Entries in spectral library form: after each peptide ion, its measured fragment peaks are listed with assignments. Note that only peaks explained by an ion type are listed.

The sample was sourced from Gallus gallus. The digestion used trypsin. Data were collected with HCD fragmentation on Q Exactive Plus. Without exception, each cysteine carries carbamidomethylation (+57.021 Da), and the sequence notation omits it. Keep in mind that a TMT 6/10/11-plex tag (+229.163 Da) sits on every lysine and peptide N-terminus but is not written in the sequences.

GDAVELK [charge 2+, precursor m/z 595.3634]
102.056 / 8 imm. E
230.170 / 100 whole tag
376.275 / 45 y1
402.219 / 42 b2
473.255 / 23 b3
489.357 / 29 y2
544.327 / 8 a4
572.323 / 19 b4
618.398 / 20 y3
701.364 / 55 b5
717.469 / 12 y4
788.507 / 22 y5
814.454 / 17 b6
Estimated confidence: very high

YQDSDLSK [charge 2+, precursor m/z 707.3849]
136.075 / 5 imm. Y
230.170 / 100 whole tag
365.238 / 17 a1
376.275 / 28 y1
393.233 / 23 b1
463.307 / 19 y2
493.300 / 4 a2
521.292 / 12 b2
576.391 / 36 y3
636.318 / 46 b3
691.415 / 9 y4
698.376 / 9 prec-H2O^2
698.868 / 8 prec-NH3^2
723.344 / 7 b4
778.447 / 31 y5
838.376 / 50 b5
893.474 / 14 y6
951.456 / 10 b6
1003.511 / 5 y7-H2O
1004.511 / 5 y7-NH3
1021.536 / 17 y7
1038.477 / 7 b7
Estimated confidence: very high

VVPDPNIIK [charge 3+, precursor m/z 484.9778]
184.107 / 4 int(PN-CO)
212.102 / 32 int(PN)
213.086 / 4 int(PD)
230.169 / 25 whole tag
301.242 / 8 a1
325.185 / 3 int(PNI)
329.237 / 25 b1
359.245 / 2 y1-NH3
376.274 / 89 y1
400.311 / 4 a2
424.180 / 1 int(PDPN)
428.305 / 57 b2
489.357 / 83 y2
525.356 / 1 b3
602.441 / 16 y3
640.383 / 100 b4
699.455 / 2 y4-NH3
716.483 / 6 y4
737.438 / 3 b5
796.505 / 1 y5-NH3
823.483 / 5 a6
851.477 / 24 b6
Estimated confidence: very high

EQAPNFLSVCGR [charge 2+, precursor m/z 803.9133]
112.087 / 12 imm. R-NH3
120.081 / 23 imm. F
133.043 / 11 imm. C(cam)
158.092 / 12 y1-NH3
175.119 / 23 y1
212.103 / 12 int(PN)
215.113 / 6 y2-NH3
218.059 / 5 int(CG)
230.170 / 100 whole tag
232.140 / 11 y2
331.216 / 36 a1
359.170 / 12 int(PNF)
359.212 / 74 b1
375.144 / 30 y3-NH3
392.170 / 13 y3
459.279 / 16 a2
487.270 / 87 b2
491.238 / 7 y4
530.313 / 32 a3
558.307 / 78 b3
578.270 / 17 y5
769.401 / 32 b5
794.907 / 12 prec-H2O^2
795.401 / 34 prec-NH3^2
838.429 / 8 y7
888.476 / 11 a6
916.468 / 28 b6
952.462 / 6 y8
1029.548 / 16 b7
1032.495 / 5 y9-NH3
1049.517 / 76 y9
1098.567 / 10 b8-H2O
1116.585 / 12 b8
1120.553 / 29 y10
1231.589 / 10 y11-NH3
1248.609 / 28 y11
1432.707 / 6 b11
Estimated confidence: very high

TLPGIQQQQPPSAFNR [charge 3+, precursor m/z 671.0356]
101.071 / 28 imm. Q
120.081 / 4 imm. F
175.119 / 8 y1
230.170 / 11 whole tag
257.124 / 19 int(QQ)
272.134 / 3 y2-NH3
282.145 / 3 int(PPS)
289.162 / 3 y2
303.222 / 3 a1
331.217 / 17 b1
346.179 / 9 y6^2
353.181 / 5 int(PPSA)
385.182 / 4 int(QQQ)
394.705 / 18 y7^2
396.222 / 6 int(PGIQ)
416.307 / 7 a2
419.201 / 3 y3-NH3
426.289 / 4 b2-H2O
436.229 / 5 y3
444.301 / 50 b2
507.266 / 5 y4
570.379 / 3 a4
594.299 / 7 y5
598.374 / 73 b4
652.337 / 3 int(PGIQQQ)
674.321 / 3 y6-NH3
683.463 / 31 a5
691.351 / 27 y6
711.458 / 48 b5
770.393 / 5 y7-H2O
771.380 / 14 y7-NH3
788.403 / 100 y7
811.522 / 3 a6
839.517 / 26 b6
898.452 / 4 y8-H2O
899.437 / 11 y8-NH3
916.465 / 11 y8
967.577 / 9 b7
1027.488 / 5 y9-NH3
1044.524 / 7 y9
1095.635 / 4 b8
1172.579 / 3 y10
Estimated confidence: very high

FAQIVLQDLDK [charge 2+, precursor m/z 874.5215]
230.169 / 96 whole tag
349.241 / 16 a1
376.273 / 100 y1
377.235 / 30 b1
448.273 / 34 b2
491.299 / 14 y2
548.340 / 11 a3
576.333 / 77 b3
604.380 / 49 y3
661.417 / 13 a4
689.417 / 49 b4
719.417 / 15 y4
788.479 / 62 b5
847.461 / 20 y5
865.500 / 12 prec-H2O^2
865.995 / 23 prec-NH3^2
901.566 / 30 b6
960.548 / 42 y6
1029.611 / 20 b7
1059.609 / 29 y7
1144.642 / 32 b8
Estimated confidence: very high